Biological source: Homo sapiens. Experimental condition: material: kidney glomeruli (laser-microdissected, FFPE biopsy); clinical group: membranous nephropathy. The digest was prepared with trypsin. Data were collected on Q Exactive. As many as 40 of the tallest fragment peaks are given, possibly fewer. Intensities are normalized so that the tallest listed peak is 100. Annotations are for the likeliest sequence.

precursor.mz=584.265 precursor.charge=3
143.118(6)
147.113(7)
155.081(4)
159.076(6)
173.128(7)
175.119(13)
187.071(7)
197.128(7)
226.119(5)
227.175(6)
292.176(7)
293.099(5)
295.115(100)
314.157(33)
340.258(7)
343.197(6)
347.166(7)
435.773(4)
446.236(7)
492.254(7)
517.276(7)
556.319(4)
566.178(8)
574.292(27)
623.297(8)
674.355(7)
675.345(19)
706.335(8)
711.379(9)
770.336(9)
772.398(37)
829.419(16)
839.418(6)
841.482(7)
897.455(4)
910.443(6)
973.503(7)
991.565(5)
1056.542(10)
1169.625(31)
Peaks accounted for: y8+ = 772.398; y6+ = 574.292; y7+ = 675.345; y9+ = 829.419; y1+ = 175.119; y5+ = 517.276; y3+ = 347.166; b2+ = 187.071; y4+ = 446.236; a2+ = 159.076
Match: GEQGFMGNTGPTGAVGDR
Confidence in the match: 99%
Order taken from the database: G1-E2, Q3-T9, G16-D17